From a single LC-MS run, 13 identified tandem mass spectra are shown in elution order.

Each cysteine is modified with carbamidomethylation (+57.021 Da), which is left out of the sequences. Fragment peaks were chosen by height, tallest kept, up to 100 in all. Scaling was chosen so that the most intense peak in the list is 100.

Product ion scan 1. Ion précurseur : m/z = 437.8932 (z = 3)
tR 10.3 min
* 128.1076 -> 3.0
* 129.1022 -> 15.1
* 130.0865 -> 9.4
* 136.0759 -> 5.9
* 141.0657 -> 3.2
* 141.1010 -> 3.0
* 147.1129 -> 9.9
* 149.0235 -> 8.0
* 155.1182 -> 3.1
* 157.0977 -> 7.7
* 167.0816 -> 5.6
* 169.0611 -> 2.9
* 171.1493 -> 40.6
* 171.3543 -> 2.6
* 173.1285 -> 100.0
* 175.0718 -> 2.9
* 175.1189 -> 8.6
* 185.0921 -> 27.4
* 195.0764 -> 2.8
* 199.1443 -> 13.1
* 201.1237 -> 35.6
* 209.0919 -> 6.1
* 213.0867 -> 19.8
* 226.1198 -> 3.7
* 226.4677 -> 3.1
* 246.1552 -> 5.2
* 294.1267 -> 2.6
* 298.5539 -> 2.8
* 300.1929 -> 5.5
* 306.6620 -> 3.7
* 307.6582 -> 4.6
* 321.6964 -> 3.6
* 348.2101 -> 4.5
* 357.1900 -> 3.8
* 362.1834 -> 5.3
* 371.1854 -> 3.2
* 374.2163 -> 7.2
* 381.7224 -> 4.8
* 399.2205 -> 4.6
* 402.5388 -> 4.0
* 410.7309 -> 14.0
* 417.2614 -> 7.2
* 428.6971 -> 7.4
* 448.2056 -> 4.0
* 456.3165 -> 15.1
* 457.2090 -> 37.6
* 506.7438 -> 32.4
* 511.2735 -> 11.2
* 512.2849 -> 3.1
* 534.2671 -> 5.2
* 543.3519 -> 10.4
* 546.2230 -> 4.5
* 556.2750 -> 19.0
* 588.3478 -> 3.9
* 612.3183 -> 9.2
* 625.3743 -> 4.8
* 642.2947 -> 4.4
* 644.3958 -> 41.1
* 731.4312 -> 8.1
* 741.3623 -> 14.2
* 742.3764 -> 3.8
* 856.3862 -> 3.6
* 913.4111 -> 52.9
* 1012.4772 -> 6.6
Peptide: TVVVGDETHQAR
Posterior probability: 99%
Alternatives: none found
Labelled peaks: VG-CO internal (129.1022); VG internal (157.0977); VV-CO internal (171.1493); a2 (173.1285); y1 (175.1189); VV internal (199.1443); b2 (201.1237); y2 (246.1552); b3 (300.1929); y5(2+) (306.6620); y3-NH3 (357.1900); y6-H2O(2+) (362.1834); y6(2+) (371.1854); y3 (374.2163); y7(2+) (428.6971); y8-H2O(2+) (448.2056); y8(2+) (457.2090); y9(2+) (506.7438); y4 (511.2735); y10(2+) (556.2750); y5 (612.3183); y6 (741.3623); y7 (856.3862); y8 (913.4111); y9 (1012.4772)

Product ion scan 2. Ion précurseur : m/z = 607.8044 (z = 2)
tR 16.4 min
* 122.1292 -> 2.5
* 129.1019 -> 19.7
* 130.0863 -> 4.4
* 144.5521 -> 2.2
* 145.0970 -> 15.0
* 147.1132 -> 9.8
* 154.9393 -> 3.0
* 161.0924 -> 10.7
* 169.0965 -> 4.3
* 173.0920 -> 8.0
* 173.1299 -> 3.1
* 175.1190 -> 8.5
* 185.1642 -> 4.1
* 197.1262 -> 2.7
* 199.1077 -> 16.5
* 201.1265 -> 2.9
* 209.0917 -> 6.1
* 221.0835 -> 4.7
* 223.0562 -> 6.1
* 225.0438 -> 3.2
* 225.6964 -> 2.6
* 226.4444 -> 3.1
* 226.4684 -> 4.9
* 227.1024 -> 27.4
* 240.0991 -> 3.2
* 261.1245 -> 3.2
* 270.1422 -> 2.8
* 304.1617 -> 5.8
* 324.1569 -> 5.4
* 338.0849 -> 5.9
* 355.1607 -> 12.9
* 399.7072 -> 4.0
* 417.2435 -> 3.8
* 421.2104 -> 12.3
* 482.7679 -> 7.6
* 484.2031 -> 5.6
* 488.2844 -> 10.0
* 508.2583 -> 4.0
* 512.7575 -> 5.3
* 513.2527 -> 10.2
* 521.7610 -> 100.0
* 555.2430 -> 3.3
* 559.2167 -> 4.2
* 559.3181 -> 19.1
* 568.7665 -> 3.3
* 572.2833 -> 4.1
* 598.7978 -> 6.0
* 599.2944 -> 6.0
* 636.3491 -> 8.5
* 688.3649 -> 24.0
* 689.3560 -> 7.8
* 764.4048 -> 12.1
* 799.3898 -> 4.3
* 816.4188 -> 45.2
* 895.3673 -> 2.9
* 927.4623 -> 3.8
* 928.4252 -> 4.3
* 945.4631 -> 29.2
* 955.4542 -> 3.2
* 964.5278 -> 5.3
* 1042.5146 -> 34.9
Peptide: ATPEQEAALER
Posterior probability: 99%
Alternatives: none found
Labelled peaks: a2 (145.0970); b2 (173.0920); y1 (175.1190); TP internal (199.1077); PE-H2O internal (209.0917); PE internal (227.1024); b3 (270.1422); y2 (304.1617); PEQ internal (355.1607); y7-H2O(2+) (399.7072); y3 (417.2435); PEQE internal (484.2031); y4 (488.2844); y9-H2O(2+) (512.7575); y9-NH3(2+) (513.2527); y9(2+) (521.7610); PEQEA internal (555.2430); y5 (559.3181); y10(2+) (572.2833); parent-H2O(2+) (598.7978); parent-NH3(2+) (599.2944); y6 (688.3649); y7-NH3 (799.3898); y7 (816.4188); y8-H2O (927.4623); y8-NH3 (928.4252); y8 (945.4631); y9 (1042.5146)

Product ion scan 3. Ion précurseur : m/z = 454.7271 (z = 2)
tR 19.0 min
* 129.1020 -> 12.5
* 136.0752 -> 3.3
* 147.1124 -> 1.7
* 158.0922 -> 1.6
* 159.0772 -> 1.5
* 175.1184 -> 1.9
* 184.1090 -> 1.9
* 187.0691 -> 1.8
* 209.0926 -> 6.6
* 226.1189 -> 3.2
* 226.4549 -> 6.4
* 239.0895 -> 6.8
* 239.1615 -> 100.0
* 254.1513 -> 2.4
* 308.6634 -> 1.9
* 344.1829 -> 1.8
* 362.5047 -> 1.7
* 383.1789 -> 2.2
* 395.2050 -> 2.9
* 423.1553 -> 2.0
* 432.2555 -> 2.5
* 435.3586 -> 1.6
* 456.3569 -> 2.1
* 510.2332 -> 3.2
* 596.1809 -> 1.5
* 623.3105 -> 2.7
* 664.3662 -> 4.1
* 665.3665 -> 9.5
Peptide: ADVIDGYR
Posterior probability: 90%
Alternatives: none found
Labelled peaks: immonium Y (136.0752); y1-NH3 (158.0922); a2 (159.0772); y1 (175.1184); b2 (187.0691); y3 (395.2050); y4 (510.2332); y5 (623.3105)

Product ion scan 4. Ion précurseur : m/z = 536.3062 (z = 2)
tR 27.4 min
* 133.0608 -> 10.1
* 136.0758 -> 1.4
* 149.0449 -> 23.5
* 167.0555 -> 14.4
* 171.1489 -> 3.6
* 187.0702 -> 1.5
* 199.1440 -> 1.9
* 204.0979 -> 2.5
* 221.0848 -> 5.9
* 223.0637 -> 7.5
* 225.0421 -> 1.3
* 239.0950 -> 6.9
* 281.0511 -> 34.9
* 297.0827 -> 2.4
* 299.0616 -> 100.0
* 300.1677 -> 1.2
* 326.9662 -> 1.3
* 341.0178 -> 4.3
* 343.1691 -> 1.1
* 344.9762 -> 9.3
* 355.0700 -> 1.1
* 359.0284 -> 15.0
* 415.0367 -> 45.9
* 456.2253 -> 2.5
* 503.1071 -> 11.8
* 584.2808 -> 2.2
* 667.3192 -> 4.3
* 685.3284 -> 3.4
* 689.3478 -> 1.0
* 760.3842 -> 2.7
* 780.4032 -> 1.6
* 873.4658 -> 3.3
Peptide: VVIADLQADK
Posterior probability: 90%
Alternatives: none found
Labelled peaks: a2 (171.1489); b2 (199.1440); y6 (689.3478); y7 (760.3842); y8 (873.4658)

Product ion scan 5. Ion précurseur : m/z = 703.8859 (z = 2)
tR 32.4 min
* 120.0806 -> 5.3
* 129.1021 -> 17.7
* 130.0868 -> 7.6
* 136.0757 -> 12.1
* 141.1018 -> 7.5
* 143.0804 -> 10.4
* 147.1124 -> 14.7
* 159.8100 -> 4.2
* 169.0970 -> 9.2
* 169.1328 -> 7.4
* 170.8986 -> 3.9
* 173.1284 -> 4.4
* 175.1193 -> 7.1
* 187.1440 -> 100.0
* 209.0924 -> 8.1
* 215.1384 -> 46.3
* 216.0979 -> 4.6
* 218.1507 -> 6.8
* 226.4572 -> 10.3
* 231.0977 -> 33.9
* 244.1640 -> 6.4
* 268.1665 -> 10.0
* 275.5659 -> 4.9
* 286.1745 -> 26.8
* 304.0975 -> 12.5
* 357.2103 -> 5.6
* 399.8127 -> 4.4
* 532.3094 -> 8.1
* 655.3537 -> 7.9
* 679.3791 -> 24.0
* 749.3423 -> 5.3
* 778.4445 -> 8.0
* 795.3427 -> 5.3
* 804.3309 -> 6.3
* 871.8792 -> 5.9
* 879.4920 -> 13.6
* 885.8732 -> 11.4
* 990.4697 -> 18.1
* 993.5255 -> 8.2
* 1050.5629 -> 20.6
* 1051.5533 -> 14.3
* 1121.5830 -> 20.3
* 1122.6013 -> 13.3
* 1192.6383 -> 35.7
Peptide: TIAAGNTVFTNVAK
Posterior probability: 99%
Alternatives: none found
Labelled peaks: immonium F (120.0806); y1-H2O (129.1021); y1-NH3 (130.0868); AA internal (143.0804); y1 (147.1124); a2 (187.1440); b2 (215.1384); NT internal (216.0979); y2 (218.1507); b3-H2O (268.1665); b3 (286.1745); b4 (357.2103); y5 (532.3094); y6 (679.3791); y7 (778.4445); y8 (879.4920); y9 (993.5255); y10 (1050.5629); y11 (1121.5830); y12 (1192.6383)

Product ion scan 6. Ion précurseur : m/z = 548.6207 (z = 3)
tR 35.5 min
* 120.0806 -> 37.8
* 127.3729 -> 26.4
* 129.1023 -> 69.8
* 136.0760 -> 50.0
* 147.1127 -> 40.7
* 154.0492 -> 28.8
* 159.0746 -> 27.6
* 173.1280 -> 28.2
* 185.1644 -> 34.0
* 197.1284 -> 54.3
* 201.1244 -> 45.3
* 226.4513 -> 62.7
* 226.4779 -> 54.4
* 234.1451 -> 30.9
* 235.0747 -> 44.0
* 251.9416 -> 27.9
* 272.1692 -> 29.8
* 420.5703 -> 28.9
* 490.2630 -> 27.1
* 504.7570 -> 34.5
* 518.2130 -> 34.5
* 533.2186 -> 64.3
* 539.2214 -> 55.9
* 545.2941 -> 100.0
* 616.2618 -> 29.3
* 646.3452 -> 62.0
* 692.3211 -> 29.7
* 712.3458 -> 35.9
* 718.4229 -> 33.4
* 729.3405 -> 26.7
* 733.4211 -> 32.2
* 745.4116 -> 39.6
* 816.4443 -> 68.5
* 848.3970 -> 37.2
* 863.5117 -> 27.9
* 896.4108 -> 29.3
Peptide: ATADAADIVAVTPVDSK
Posterior probability: 99%
Alternatives: none found
Labelled peaks: y1-H2O (129.1023); y1 (147.1127); y2 (234.1451); y5 (545.2941); b7 (616.2618); y6 (646.3452); b8 (729.3405); y7 (745.4116); y8 (816.4443)

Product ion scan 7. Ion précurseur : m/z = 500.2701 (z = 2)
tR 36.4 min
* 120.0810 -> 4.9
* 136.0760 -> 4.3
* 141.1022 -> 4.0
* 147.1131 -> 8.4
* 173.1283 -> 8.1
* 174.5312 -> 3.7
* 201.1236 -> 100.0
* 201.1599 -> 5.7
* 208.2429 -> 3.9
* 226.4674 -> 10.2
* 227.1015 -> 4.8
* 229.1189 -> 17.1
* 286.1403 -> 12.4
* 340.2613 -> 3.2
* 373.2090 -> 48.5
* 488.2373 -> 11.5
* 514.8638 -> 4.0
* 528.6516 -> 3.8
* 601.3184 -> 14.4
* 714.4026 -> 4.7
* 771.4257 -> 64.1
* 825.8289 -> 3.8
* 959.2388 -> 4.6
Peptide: DLGLLDPEK
Posterior probability: 99%
Alternatives: none found
Labelled peaks: y1 (147.1131); a2 (201.1236); PE internal (227.1015); b2 (229.1189); b3 (286.1403); y3 (373.2090); y4 (488.2373); y5 (601.3184); y6 (714.4026); y7 (771.4257)

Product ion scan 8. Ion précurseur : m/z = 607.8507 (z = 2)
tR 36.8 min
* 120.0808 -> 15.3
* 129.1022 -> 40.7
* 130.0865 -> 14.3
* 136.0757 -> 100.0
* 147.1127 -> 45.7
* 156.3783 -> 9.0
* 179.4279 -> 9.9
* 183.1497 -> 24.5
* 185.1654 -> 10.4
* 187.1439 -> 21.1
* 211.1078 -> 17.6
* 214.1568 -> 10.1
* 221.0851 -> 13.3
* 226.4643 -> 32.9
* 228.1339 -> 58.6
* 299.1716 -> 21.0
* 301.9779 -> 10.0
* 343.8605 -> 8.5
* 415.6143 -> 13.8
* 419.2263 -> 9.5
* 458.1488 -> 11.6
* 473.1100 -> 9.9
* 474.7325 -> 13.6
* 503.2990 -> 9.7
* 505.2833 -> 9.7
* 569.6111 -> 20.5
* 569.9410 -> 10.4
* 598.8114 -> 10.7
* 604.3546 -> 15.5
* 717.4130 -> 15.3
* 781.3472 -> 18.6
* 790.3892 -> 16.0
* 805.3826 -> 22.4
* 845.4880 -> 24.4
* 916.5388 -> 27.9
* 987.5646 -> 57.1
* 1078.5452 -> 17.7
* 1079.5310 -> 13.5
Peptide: VQAAGAIVGAVMK
Posterior probability: 99%
Alternatives: none found
Labelled peaks: y1-H2O (129.1022); y1-NH3 (130.0865); y1 (147.1127); b2-NH3 (211.1078); b2 (228.1339); b3 (299.1716); y5 (505.2833); y6 (604.3546); y9 (845.4880); y10 (916.5388); y11 (987.5646)

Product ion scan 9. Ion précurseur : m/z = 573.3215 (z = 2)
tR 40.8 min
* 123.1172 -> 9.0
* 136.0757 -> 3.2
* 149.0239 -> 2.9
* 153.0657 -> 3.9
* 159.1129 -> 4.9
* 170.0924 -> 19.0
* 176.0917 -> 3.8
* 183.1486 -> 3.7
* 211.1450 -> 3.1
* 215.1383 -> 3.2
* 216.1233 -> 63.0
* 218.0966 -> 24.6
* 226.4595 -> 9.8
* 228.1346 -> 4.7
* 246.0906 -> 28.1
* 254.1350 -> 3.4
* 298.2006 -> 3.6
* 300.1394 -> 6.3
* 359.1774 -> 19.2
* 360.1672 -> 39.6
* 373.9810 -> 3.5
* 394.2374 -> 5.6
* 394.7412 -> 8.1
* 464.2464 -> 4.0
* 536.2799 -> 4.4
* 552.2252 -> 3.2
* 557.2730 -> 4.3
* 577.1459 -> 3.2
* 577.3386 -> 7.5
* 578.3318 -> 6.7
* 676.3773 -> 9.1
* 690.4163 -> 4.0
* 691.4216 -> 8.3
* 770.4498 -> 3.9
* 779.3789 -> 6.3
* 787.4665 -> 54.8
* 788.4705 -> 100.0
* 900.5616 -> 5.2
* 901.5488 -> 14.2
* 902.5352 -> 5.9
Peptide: NMLPLLTSTR
Posterior probability: 99%
Alternatives: none found
Labelled peaks: a2 (218.0966); b2 (246.0906); b3 (359.1774); y7(2+) (394.2374); y4 (464.2464); y5 (577.3386); y6 (690.4163); y7-NH3 (770.4498); y7 (787.4665); y8 (900.5616)

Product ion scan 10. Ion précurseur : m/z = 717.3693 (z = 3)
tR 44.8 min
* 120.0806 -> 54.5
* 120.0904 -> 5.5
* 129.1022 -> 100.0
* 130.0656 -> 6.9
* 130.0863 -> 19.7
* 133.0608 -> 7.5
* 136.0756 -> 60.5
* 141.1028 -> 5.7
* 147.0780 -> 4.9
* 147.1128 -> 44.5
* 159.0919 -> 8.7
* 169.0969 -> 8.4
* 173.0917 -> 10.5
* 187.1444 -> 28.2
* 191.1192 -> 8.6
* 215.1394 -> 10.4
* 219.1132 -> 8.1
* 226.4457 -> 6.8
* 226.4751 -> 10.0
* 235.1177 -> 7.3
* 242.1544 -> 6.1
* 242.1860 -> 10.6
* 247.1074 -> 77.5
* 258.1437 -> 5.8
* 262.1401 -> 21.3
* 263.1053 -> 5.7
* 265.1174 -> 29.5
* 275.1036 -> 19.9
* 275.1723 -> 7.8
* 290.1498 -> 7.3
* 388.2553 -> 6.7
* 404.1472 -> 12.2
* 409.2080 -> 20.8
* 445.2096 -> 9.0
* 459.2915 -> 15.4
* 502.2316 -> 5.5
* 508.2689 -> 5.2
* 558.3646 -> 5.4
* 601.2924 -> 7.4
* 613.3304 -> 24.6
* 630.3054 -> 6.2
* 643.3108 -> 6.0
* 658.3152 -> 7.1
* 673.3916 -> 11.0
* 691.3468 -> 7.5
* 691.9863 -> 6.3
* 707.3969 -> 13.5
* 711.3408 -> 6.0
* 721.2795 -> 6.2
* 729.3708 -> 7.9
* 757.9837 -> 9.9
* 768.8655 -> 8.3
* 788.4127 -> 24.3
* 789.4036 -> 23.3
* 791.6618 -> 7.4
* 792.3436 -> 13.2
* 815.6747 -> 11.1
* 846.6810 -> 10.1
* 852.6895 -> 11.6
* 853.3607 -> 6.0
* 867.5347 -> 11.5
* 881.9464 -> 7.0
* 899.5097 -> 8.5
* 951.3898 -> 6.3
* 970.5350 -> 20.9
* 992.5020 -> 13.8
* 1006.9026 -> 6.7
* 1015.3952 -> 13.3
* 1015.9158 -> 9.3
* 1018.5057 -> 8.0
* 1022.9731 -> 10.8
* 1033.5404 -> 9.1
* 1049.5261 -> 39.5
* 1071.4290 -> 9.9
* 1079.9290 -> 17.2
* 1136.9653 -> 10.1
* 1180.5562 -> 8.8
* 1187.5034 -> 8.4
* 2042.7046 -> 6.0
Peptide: LKPAFEGVGAMGGFDDVALQK
Posterior probability: 99%
Alternatives: none found
Labelled peaks: immonium F (120.0806); y1-H2O (129.1022); y1-NH3 (130.0863); y1 (147.1128); b2 (242.1860); y2-NH3 (258.1437); y2 (275.1723); y3 (388.2553); PAFE internal (445.2096); y4 (459.2915); PAFEG internal (502.2316); y5 (558.3646); y6 (673.3916); y7 (788.4127); b9 (899.5097); b10 (970.5350); y9 (992.5020); y10 (1049.5261); y11 (1180.5562)

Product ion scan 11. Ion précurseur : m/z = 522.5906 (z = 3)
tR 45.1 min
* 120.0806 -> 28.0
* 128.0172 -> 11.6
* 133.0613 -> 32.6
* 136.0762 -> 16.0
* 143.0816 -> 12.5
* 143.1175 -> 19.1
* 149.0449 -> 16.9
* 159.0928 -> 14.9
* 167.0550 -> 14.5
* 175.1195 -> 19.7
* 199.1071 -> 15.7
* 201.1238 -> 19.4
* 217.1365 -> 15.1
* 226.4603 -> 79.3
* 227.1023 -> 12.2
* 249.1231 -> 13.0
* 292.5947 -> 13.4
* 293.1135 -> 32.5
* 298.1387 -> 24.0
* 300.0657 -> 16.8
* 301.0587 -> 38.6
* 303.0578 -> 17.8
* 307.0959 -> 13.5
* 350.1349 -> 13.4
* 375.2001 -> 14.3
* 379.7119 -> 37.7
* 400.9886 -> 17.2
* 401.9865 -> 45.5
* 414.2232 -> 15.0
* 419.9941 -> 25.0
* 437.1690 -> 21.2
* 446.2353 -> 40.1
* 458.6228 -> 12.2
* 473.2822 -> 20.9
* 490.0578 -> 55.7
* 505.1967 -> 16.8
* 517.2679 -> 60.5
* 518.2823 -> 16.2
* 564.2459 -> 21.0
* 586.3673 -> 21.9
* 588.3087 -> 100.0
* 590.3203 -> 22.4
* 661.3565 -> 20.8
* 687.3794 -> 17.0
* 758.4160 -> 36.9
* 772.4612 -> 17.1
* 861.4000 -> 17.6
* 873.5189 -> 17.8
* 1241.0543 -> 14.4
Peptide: EFGFTPEAVAAAAER
Posterior probability: 99%
Alternatives: none found
Labelled peaks: immonium F (120.0806); y1 (175.1195); a2 (249.1231); PEA internal (298.1387); y3 (375.2001); y8(2+) (379.7119); y4 (446.2353); y5 (517.2679); b5-H2O (564.2459); y6 (588.3087); y7 (687.3794); y8 (758.4160)

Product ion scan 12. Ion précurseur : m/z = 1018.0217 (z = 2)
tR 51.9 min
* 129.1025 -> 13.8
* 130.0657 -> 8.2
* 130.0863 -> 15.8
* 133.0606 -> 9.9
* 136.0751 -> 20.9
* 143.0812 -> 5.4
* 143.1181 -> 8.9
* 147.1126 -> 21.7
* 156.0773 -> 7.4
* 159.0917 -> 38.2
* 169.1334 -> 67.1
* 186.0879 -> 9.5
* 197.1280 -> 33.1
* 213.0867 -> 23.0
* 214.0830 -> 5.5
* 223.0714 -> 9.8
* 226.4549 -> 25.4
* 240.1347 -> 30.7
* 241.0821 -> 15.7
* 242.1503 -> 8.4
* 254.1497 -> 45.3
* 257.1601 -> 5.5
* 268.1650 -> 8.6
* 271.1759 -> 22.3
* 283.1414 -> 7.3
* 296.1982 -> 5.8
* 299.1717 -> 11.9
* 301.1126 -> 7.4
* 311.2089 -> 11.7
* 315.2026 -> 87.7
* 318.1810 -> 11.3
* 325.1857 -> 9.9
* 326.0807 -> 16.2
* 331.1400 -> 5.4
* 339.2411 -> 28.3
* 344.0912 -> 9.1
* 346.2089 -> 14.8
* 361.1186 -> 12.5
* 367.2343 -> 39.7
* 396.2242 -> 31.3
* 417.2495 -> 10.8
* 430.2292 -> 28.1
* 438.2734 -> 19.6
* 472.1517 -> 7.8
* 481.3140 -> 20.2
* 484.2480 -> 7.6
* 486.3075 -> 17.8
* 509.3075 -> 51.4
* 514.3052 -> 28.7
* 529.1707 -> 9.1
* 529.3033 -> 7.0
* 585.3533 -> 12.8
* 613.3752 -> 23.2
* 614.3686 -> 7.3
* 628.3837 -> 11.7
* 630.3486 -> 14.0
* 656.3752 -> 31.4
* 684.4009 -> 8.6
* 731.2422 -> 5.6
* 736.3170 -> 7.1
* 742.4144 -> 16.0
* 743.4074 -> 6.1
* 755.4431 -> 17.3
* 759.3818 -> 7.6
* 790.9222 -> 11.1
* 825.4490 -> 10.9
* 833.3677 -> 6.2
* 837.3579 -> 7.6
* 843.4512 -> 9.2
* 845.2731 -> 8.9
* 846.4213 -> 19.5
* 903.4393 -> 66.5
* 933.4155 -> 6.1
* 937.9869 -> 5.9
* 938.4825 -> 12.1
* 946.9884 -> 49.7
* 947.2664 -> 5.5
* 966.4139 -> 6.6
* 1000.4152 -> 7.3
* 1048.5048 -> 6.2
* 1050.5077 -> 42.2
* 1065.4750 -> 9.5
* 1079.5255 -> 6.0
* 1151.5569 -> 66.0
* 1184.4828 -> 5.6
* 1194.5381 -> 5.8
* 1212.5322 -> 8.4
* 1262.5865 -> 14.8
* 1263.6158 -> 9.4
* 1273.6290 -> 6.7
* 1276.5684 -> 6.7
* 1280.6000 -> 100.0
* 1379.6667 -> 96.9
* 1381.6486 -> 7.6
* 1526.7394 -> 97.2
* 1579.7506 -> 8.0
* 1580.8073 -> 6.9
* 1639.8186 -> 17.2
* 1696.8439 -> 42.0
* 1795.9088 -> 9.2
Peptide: AAPVGLFVETFGSETVDPAK
Posterior probability: 99%
Alternatives: none found
Labelled peaks: y1-H2O (129.1025); y1-NH3 (130.0863); b2 (143.0812); y1 (147.1126); PV-CO internal (169.1334); PV internal (197.1280); DP internal (213.0867); b3 (240.1347); PVG internal (254.1497); APV internal (268.1650); y3 (315.2026); GLF internal (318.1810); APVG internal (325.1857); PVGL internal (367.2343); b5 (396.2242); VGLF internal (417.2495); y4 (430.2292); a6 (481.3140); b6 (509.3075); PVGLF internal (514.3052); a7 (628.3837); y6 (630.3486); b7 (656.3752); b8 (755.4431); y7 (759.3818); y8 (846.4213); y9 (903.4393); y18-H2O(2+) (937.9869); y18-H2O(2+) iso1 (938.4825); y18(2+) (946.9884); y10 (1050.5077); y11 (1151.5569); y12-H2O (1262.5865); y12 (1280.6000); y13 (1379.6667); y14 (1526.7394); y15 (1639.8186); y16 (1696.8439); y17 (1795.9088)

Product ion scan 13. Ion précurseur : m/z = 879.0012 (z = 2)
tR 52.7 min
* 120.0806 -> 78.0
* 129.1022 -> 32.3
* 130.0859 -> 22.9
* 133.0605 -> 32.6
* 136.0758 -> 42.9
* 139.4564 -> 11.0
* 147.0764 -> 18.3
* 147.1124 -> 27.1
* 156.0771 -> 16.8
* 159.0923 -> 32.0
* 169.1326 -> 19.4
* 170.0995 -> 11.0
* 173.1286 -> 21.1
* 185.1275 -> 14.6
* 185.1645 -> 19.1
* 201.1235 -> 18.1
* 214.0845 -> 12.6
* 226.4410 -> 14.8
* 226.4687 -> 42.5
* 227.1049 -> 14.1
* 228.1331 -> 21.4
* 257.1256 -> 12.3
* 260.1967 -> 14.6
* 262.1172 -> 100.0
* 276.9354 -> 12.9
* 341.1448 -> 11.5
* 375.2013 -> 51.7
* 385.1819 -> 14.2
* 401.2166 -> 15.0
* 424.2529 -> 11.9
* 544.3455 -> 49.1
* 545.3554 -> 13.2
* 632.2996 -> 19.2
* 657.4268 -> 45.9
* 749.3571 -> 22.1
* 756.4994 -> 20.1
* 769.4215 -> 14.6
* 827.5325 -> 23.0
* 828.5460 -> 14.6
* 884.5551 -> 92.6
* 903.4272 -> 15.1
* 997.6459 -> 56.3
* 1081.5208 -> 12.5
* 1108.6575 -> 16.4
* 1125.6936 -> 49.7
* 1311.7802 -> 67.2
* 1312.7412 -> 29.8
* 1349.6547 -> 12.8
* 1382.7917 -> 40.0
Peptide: FNLAGEQLGAVIGGAVLK
Posterior probability: 99%
Alternatives: none found
Labelled peaks: immonium F (120.0806); y1-H2O (129.1022); y1-NH3 (130.0859); y1 (147.1124); LA internal (185.1275); NL internal (228.1331); y2 (260.1967); b2 (262.1172); b3 (375.2013); y6 (544.3455); b6 (632.2996); y7 (657.4268); y8 (756.4994); y9 (827.5325); y10 (884.5551); y11 (997.6459); y12-NH3 (1108.6575); y12 (1125.6936); y15 (1382.7917)

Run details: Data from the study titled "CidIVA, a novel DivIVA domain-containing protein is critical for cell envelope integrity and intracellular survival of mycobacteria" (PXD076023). Sample conditions: organism: Mycobacterium smegmatis; material: cell lysate immunoprecipitate; treatment: anti-FLAG pull-down; time: 12 h growth. Proteolysis was carried out with trypsin. Mass spectrometer: orbitrap. Fragmentation method: HCD.